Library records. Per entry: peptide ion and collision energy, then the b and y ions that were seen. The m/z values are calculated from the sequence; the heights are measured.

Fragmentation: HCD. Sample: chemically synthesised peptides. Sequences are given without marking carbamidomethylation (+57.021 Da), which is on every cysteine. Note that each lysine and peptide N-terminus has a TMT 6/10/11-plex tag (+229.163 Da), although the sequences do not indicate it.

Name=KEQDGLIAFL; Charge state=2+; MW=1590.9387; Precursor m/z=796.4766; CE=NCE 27
n          M/Z        I %        Annotation
-------------------------------------------
1          279.1703   7.00       y2
2          350.2074   2.00       y3
3          508.7925   2.00       b5++
4          565.3345   24.00      b6++
5          621.8765   60.99      b7++
6          657.3951   100.00     b8++
7          716.4707   1.00       b2
8          730.9293   54.98      b9++
9          959.5562   2.00       b4
10         1129.6617  2.00       b6
11         1242.7458  2.00       b7
12         1313.7830  2.00       b8

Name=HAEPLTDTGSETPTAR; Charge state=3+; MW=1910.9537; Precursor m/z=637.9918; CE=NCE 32
n          M/Z        I %        Annotation
-------------------------------------------
1          175.1190   6.00       y1
2          219.6367   2.00       b2++
3          222.6319   3.00       y4++
4          246.1561   2.00       y2
5          273.1557   1.00       y5++
6          284.1581   11.00      b3++
7          332.6844   100.00     b4++
8          347.2037   2.00       y3
9          367.2291   15.00      b1
10         389.2265   12.00      b5++
11         438.2662   16.00      b2
12         439.7503   6.00       b6++
13         444.2565   28.00      y4
14         497.2638   13.00      b7++
15         545.3042   25.00      y5
16         547.7876   5.00       b8++
17         567.3088   91.02      b3
18         576.2983   2.00       b9++
19         673.3333   2.00       y13++
20         674.3468   13.00      y6
21         761.3788   17.00      y7
22         777.4457   18.99      b5
23         818.4003   34.01      y8
24         878.4933   4.00       b6
25         919.4479   15.00      y9
26         993.5203   5.00       b7
27         1034.4749  12.00      y10
28         1135.5226  11.00      y11
29         1248.6067  1.00       y12

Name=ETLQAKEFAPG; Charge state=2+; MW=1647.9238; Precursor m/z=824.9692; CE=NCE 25
n          M/Z        I %        Annotation
-------------------------------------------
1          173.0921   4.00       y2
2          244.1292   1.00       y3
3          359.2128   4.00       b1
4          460.2605   2.00       b2
5          565.3527   4.00       b6++
6          573.3445   3.00       b3
7          629.8740   10.00      b7++
8          701.4031   3.00       b4
9          703.4082   22.00      b8++
10         738.9268   100.00     b9++
11         772.4402   2.00       b5
12         877.4981   2.00       y6
13         948.5352   2.00       y7
14         1076.5938  2.00       y8
15         1290.7255  2.00       y10

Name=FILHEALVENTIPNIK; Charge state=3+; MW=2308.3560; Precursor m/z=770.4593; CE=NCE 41
n          M/Z        I %        Annotation
-------------------------------------------
1          350.7314   3.00       y4++
2          370.7365   34.01      b4++
3          376.2757   22.00      y1
4          377.2386   6.00       b1
5          435.2578   75.00      b5++
6          470.7763   100.00     b6++
7          489.3598   12.00      y2
8          490.3227   13.00      b2
9          527.3184   24.00      b7++
10         576.8525   4.00       b8++
11         603.4027   48.00      y3
12         641.3738   4.00       b9++
13         698.3953   1.00       b10++
14         700.4555   62.01      y4
15         740.4656   9.00       b4
16         813.5396   3.00       y5
17         869.5082   10.00      b5
18         940.5453   10.00      b6
19         1053.6294  5.00       b7
20         1152.6979  2.00       b8

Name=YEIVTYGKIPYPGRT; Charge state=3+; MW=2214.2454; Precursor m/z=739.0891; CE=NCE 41
n          M/Z        I %        Annotation
-------------------------------------------
1          120.0655   2.00       y1
2          276.1666   3.00       y2
3          333.1881   4.00       y3
4          393.2336   35.01      b1
5          430.2408   33.01      y4
6          522.2761   100.00     b2
7          580.8531   2.00       y8++
8          593.3042   4.00       y5
9          609.3638   5.00       y9++
10         635.3602   62.99      b3
11         690.3569   66.02      y6
12         690.8955   8.00       y10++
13         706.9131   75.00      b8++
14         734.4286   39.99      b4
15         741.4193   9.00       y11++
16         763.4551   25.00      b9++
17         790.9536   6.00       y12++
18         803.4410   12.00      y7
19         835.4763   21.00      b5
20         847.4955   8.00       y13++
21         893.5132   5.00       b11++
22         912.0168   3.00       y14++
23         970.5503   6.00       b13++
24         998.5396   6.00       b6
25         1055.5610  7.00       b7
26         1217.7203  8.00       y9
27         1380.7837  7.00       y10
28         1481.8314  9.00       y11
29         1580.8998  5.00       y12

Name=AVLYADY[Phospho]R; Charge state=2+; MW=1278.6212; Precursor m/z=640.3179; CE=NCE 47
n          M/Z        I %        Annotation
-------------------------------------------
1          175.1190   37.01      y1
2          301.2073   70.02      b1
3          400.2757   52.98      b2
4          418.1486   100.00     y2
5          513.3598   29.00      b3
6          533.1755   3.00       y3
7          604.2126   2.00       y4
8          676.4232   7.00       b4
9          747.4603   2.00       b5
10         767.2760   3.00       y5
11         862.4872   3.00       b6
12         880.3600   2.00       y6
13         979.4285   1.00       y7

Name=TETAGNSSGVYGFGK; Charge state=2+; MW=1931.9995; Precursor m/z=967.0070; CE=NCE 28
n          M/Z        I %        Annotation
-------------------------------------------
1          331.2179   39.99      b1
2          376.2757   68.02      y1
3          433.2972   71.00      y2
4          460.2605   75.00      b2
5          561.3082   54.00      b3
6          580.3656   41.99      y3
7          622.8273   4.00       y10++
8          632.3453   45.00      b4
9          637.3871   93.02      y4
10         689.3668   32.01      b5
11         800.4504   100.00     y5
12         803.4097   37.99      b6
13         890.4417   26.00      b7
14         899.5188   17.00      y6
15         956.5403   40.99      y7
16         977.4737   24.00      b8
17         1034.4952  49.00      b9
18         1043.5723  33.01      y8
19         1130.6044  37.01      y9
20         1133.5636  66.02      b10
21         1244.6472  20.00      y10
22         1296.6270  37.99      b11
23         1301.6687  56.98      y11
24         1353.6484  22.00      b12
25         1372.7058  32.01      y12
26         1473.7535  31.01      y13
27         1500.7168  20.00      b13
28         1557.7383  13.00      b14
29         1602.7961  17.00      y14

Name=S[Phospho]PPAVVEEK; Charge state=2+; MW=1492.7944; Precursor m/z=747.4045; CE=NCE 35
n          M/Z        I %        Annotation
-------------------------------------------
1          376.2757   26.00      y1
2          397.1686   100.00     b1
3          500.7975   3.00       y7++
4          505.3183   23.00      y2
5          549.3239   26.00      y8++
6          634.3609   20.00      y3
7          662.3112   2.00       b4
8          733.4293   25.00      y4
9          761.3796   3.00       b5
10         832.4977   9.00       y5
11         903.5349   6.00       y6
12         1000.5876  21.00      y7
13         1097.6404  68.02      y8

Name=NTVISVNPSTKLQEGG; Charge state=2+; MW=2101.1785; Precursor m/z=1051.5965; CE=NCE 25
n          M/Z        I %        Annotation
-------------------------------------------
1          344.2131   14.00      b1
2          445.2608   26.00      b2
3          544.3292   50.00      b3
4          657.4133   75.00      b4
5          744.4453   37.01      b5
6          800.4772   28.00      b11++
7          843.5137   56.98      b6
8          857.0192   48.00      b12++
9          860.5039   9.00       y6
10         921.0485   50.98      b13++
11         957.5566   56.98      b7
12         961.5516   9.00       y7
13         985.5698   100.00     b14++
14         1014.0805  25.00      b15++
15         1145.6364  58.01      y9
16         1259.6793  52.98      y10
17         1358.7477  7.00       y11
18         1445.7798  22.00      y12
19         1558.8638  10.00      y13

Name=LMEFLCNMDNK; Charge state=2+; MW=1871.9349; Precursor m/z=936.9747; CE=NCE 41
n          M/Z        I %        Annotation
-------------------------------------------
1          343.2543   100.00     b1
2          376.2757   36.01      y1
3          474.2948   37.01      b2
4          490.3187   52.00      y2
5          603.3373   73.00      b3
6          605.3456   13.00      y3
7          736.3861   8.00       y4
8          750.4058   43.99      b4
9          850.4290   9.00       y5
10         863.4898   17.00      b5
11         1010.4597  11.00      y6
12         1023.5204  8.00       b6
13         1123.5437  5.00       y7
14         1137.5634  8.00       b7
15         1270.6122  6.00       y8
16         1383.6309  5.00       b9

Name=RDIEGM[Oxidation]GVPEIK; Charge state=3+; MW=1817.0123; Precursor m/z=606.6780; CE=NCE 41
n          M/Z        I %        Annotation
-------------------------------------------
1          193.6393   1.00       b1++
2          251.1528   13.00      b2++
3          307.6948   2.00       b3++
4          358.2312   23.00      y4++
5          372.2161   10.00      b4++
6          376.2757   48.00      y1
7          386.2713   3.00       b1
8          400.7268   11.00      b5++
9          474.2445   15.00      b6++
10         489.3598   54.98      y2
11         501.2982   6.00       b2
12         502.7552   24.00      b7++
13         538.3046   23.00      y8++
14         552.2895   4.00       b8++
15         614.3823   1.00       b3
16         618.4024   34.01      y3
17         715.4551   100.00     y4
18         743.4249   6.00       b4
19         800.4464   7.00       b5
20         814.5236   1.00       y5
21         871.5450   2.00       y6
22         1004.5032  10.00      b7
23         1103.5717  2.00       b8

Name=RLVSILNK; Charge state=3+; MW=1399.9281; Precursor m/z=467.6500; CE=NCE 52
n          M/Z        I %        Annotation
-------------------------------------------
1          193.6393   100.00     b1++
2          250.1813   16.05      b2++
3          299.7155   14.82      b3++
4          343.2315   39.50      b4++
5          376.2757   56.79      y1
6          386.2713   70.36      b1
7          399.7736   8.64       b5++
8          490.3187   58.01      y2
9          499.3554   12.35      b2
10         598.4238   11.11      b3
11         603.4027   19.75      y3
12         685.4558   20.98      b4
13         798.5399   4.94       b5
14         1025.6669  1.23       b7

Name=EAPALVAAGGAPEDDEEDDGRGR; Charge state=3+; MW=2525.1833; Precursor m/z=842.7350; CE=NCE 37
n          M/Z        I %        Annotation
-------------------------------------------
1          175.1190   7.00       y1
2          223.1351   58.98      y4++
3          232.1404   11.00      y2
4          280.6486   39.99      y5++
5          338.1621   8.00       y6++
6          359.2128   28.00      b1
7          402.6834   9.00       y7++
8          430.2499   33.01      b2
9          445.2630   23.00      y4
10         467.2047   37.01      y8++
11         524.7181   34.01      y9++
12         527.3027   4.00       b3
13         560.2899   10.00      y5
14         582.2316   10.00      y10++
15         598.3398   52.00      b4
16         675.3169   2.00       y6
17         695.2793   28.00      y12++
18         711.4238   100.00     b5
19         730.7979   4.00       y13++
20         759.3086   5.00       y14++
21         787.8193   6.00       y15++
22         804.3595   1.00       y7
23         810.4922   35.01      b6
24         823.3379   5.00       y16++
25         858.8564   6.00       y17++
26         881.5294   20.00      b7
27         908.3906   3.00       y18++
28         933.4020   4.00       y8
29         952.5665   9.00       b8
30         964.9327   2.00       y19++
31         1000.4512  1.00       y20++
32         1009.5880  5.00       b9
33         1048.4290  4.00       y9
34         1048.9777  11.00      y21++
35         1066.6094  10.00      b10
36         1084.4962  7.00       y22++
37         1137.6465  9.00       b11
38         1148.0323  1.00       b21++
39         1176.5431  3.00       b22++
40         1389.5513  3.00       y12
41         1478.7688  2.00       b14
42         1593.7958  2.00       b15